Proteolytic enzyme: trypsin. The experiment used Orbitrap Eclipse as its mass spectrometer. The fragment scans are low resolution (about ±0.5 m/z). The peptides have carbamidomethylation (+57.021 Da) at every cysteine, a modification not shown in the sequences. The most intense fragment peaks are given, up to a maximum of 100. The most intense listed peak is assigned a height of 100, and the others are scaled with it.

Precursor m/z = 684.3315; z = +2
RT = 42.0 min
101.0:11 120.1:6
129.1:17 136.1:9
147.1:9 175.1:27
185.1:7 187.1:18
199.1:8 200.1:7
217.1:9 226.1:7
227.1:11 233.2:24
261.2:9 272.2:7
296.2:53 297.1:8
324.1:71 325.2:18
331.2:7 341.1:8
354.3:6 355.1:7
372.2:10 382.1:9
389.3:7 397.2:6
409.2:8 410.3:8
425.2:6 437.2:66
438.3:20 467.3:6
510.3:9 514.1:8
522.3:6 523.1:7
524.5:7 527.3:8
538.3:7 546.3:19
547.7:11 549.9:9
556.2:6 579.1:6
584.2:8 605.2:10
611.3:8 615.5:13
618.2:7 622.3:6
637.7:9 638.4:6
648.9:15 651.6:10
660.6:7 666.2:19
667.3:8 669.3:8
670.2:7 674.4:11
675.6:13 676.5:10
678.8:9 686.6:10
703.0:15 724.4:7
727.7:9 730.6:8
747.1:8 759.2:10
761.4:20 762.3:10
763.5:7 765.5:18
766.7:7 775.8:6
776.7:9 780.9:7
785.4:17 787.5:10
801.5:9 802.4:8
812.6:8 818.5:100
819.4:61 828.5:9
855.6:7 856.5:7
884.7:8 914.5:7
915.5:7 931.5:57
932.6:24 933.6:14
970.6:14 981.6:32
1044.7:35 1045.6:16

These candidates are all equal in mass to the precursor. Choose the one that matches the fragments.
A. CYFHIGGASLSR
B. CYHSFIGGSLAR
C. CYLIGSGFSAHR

C, peptide CYLIGSGFSAHR. Match counts for b and y ions: 5 for A, 6 for B and 11 for C.

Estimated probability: 98%
Assigned peaks: 120.1 -> Imm-F; 136.1 -> Imm-Y; 175.1 -> y1; 296.2 -> a2; 324.1 -> b2; 409.2 -> a3; 437.2 -> b3; 438.3 -> b3 iso1; 522.3 -> a4; 674.4 -> y6; 675.6 -> prec-H2O 2+; 761.4 -> y7; 762.3 -> y7 iso1; 818.5 -> y8; 819.4 -> y8 iso1; 914.5 -> y9-NH3; 931.5 -> y9; 932.6 -> y9 iso1; 1044.7 -> y10; 1045.6 -> y10 iso1